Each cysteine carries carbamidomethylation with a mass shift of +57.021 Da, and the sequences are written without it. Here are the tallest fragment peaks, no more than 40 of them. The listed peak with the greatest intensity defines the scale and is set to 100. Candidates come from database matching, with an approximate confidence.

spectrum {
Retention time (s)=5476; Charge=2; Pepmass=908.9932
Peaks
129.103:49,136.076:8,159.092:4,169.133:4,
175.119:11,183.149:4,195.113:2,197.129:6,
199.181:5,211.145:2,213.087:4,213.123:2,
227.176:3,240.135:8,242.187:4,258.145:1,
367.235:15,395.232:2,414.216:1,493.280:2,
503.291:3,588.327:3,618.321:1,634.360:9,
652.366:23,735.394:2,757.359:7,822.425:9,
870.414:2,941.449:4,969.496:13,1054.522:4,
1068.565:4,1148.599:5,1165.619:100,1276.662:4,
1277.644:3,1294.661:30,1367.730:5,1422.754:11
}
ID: [-17.0265]-QGLIKEPVFSFWLNR (secure)
Mods: cyclisation to pyroglutamate on the N-terminus
Chemical formula: C88H129N21O21
Monoisotopic mass: 1815.9672 Da
Precursor error: +2.6 ppm
Share of listed intensity explained: 73%
Backbone bonds with an ion: 9 of 14
Neutral mass: 1815.972 Da
Order not fixed by the main ion series: Q1-I4, W12-N14
Ions assigned: 159.092 is imm. W | 169.133 is int. PV-28 | 175.119 is y1 | 197.129 is int. PV | 199.181 is int. LI-28 | 227.176 is int. LI | 240.135 is int. KE-18 | 242.187 is int. IK | 258.145 is int. KE | 367.235 is a4 | 395.232 is b4 | 414.216 is int. WLN | 588.327 is y4 | 634.360 is b6-18 | 652.366 is b6 | 735.394 is y5 | 822.425 is y6 | 969.496 is y7 | 1068.565 is y8 | 1148.599 is y9-17 | 1165.619 is y9 | 1277.644 is y10-17 | 1294.661 is y10 | 1422.754 is y11

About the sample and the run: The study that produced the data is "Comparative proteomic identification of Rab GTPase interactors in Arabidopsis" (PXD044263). The material is from Arabidopsis thaliana. Experimental condition: strain: Col-0; material: roots; treatment: naphthyl acetic acid; dose: 5 µM; time: 3 days after treatment (17 days growth); medium: 0.3x Murashige and Skoog, 1% sucrose, liquid; extract: anti-GFP co-immunoprecipitation of crosslinked microsomes. Protease for the digest: trypsin. The instrument was Q Exactive.